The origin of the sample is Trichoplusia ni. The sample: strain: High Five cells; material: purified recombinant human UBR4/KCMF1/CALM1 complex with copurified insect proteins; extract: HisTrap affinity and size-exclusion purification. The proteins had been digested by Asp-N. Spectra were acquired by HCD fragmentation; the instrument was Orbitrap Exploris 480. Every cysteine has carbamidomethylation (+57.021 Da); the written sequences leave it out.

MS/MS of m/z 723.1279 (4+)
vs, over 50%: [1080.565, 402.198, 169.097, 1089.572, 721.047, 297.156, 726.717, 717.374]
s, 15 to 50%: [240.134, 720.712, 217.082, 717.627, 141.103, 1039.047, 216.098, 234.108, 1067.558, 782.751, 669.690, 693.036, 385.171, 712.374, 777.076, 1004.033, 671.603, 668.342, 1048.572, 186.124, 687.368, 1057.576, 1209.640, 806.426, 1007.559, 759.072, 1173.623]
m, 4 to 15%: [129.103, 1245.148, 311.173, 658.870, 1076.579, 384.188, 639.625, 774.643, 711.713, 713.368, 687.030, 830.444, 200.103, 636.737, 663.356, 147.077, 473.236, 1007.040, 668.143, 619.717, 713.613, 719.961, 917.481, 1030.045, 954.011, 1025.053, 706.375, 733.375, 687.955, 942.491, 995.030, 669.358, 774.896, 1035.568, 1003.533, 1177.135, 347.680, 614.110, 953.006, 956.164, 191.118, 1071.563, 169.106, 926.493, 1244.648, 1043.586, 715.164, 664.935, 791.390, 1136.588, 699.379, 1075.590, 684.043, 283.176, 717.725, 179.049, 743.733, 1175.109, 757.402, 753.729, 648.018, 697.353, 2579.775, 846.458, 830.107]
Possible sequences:
* AFM(+15.99)GTLKKDRIREEAAATATPAAAPAQS: 90%
Chemical formula: C123H205N37O41S
Intensity explained: 46%
Bonds covered: 11 of 27
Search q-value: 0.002
Protein match: 60S ribosomal protein L3 (LOC113506956, A0A7E5WYP5)
Residues: 387-414
Protein's organism: Trichoplusia ni
Measured neutral mass: 2888.482 Da
Residues the ladder does not order: A1-E14, P25-A26, Q27-S28
Annotation:
a2	191.118
y2-H2O	216.098
y2-NH3	217.082
y2	234.108
internal PAA	240.134
internal PAQ	297.156
internal PAAA	311.173
y4-H2O	384.188
y4-NH3	385.171
y4	402.198
y5	473.236
b18+++	669.358
b19+++	693.036
b20+++	726.717
b21+++	759.072
b22+++	782.751
b23+++	806.426
b24+++	830.107
b24+++ 13C	830.444
b14++	846.458
b16++	917.481
b17++	953.006
b18++	1003.533
b18++ 13C	1004.033
b19-H2O++	1030.045
b19++	1039.047
b20-H2O++	1080.565
b20++	1089.572
b22++	1173.623
b24++	1244.648
b24++ 13C	1245.148